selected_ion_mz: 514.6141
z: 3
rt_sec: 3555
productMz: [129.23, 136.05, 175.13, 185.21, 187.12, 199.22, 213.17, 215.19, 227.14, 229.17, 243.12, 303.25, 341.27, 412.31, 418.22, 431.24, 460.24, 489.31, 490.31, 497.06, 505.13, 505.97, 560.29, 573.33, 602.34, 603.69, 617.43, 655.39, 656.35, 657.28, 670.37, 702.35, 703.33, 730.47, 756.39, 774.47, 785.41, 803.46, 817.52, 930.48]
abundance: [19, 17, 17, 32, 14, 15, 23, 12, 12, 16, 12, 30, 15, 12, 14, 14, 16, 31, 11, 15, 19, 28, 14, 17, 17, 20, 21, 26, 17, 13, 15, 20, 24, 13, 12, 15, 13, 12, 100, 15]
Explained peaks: 175.13 [y1 +R]; 303.25 [y2 +Q]; 418.22 [y3 +D]; 489.31 [y4 +A]; 602.34 [y5 +L]; 703.33 [y6 +T]; 774.47 [y7 +A]; 412.31 [b3 +(+42.01)-KQL]; 655.39 [b5 +QD]; 490.31 [y4 13C]
Suggested sequence: (+42.01)-KQLQDIATLADQR (confidence 0.25) or K(+42.01)QLQDIATLADQR (confidence 0.20) or something unlisted (confidence 0.55)
The peaks do not settle the modification site.

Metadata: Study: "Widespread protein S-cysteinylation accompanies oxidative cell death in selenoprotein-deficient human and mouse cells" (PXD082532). Organisms in this study: Homo sapiens and Mus musculus. Sample conditions: extract: in-gel tryptic digest. The enzyme used for digestion was trypsin. Instrument and fragmentation method: Orbitrap Fusion Lumos, HCD. Fragments were measured at unit resolution, so match them within 0.5 m/z.